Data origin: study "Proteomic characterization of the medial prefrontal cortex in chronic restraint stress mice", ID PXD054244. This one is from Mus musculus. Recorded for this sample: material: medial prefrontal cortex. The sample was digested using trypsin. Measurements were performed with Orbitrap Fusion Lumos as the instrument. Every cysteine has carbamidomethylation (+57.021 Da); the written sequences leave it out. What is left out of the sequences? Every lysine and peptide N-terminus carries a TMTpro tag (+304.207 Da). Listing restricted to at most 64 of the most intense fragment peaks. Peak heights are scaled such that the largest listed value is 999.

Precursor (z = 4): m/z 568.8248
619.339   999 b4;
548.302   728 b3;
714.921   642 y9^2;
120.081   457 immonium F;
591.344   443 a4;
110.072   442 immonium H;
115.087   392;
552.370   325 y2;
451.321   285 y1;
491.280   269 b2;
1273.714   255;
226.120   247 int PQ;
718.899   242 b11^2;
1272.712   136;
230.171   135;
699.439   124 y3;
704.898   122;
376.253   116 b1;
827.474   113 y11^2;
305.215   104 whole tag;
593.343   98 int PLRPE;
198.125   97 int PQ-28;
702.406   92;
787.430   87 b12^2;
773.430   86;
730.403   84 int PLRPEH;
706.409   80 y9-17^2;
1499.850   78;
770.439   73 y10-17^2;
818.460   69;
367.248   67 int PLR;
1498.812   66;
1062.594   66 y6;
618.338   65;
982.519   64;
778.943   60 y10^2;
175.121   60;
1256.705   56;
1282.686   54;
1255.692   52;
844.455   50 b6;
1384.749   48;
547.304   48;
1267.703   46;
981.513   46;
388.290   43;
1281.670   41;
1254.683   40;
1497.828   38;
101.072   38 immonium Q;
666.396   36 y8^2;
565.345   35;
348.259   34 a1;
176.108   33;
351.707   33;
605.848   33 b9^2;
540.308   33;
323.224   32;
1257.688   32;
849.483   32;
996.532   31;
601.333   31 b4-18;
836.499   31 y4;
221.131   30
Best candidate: ADGAPQPLRPEHFTK
How sure: firm
Modified residues: only the fixed ones
Chemical formula: C90[13C]14H164N24[15N]4O28
Calculated monoisotopic mass: 2271.2621 Da
Mass error: +3.5 ppm
Backbone bonds with an ion: 12 of 14
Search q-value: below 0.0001
Residues the ladder does not order: L8-R9, P10-E11